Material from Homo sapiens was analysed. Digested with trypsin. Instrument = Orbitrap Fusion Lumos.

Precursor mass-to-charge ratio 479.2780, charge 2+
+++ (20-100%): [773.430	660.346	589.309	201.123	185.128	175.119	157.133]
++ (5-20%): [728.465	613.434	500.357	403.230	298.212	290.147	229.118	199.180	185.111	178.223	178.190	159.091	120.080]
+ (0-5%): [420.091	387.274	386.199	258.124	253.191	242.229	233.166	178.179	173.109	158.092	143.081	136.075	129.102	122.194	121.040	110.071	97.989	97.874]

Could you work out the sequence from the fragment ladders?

With m/z 479.2780 and charge 2+, the precursor has a neutral mass of 956.541 Da.

y ladder as read from the C-terminus, with water plus a proton (19.018) as the base:
y1 175.119: +156.101 = R
y2 290.147: +115.028 = D
y3 403.230: +113.083 = L/I
y4 589.309: +186.079 = W
y5 660.346: +71.037 = A
y6 773.430: +113.084 = L/I
Subtracting the last y ion from MH+: 184.12 = maybe A + L/I; order not shown

b series, read from the N-terminus, starting from a proton (1.007):
b2 185.128: +184.121 = maybe A + L/I; order not shown
b3 298.212: +113.084 = L/I

Partial sequence: <184.121>LAWLDR. Any L could be I.

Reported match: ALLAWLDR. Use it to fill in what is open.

The gap of 184.121 is AL, calculated 184.121.
Its calculated mass is 956.544 Da, and the precursor gives 956.541.

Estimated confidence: 99%
Peak assignments: y1 +R at 175.12; y2 +D at 290.15; y3 +L at 403.23; y4 +W at 589.31; y5 +A at 660.35; y6 +L at 773.43; b2 +AL at 185.13; b3 +L at 298.21; y1-NH3 at 158.09; y3-NH3 at 386.20; a2 at 157.13; int(LD-CO) at 201.12; int(LD) at 229.12; int(AW) at 258.12; Imm-W at 159.09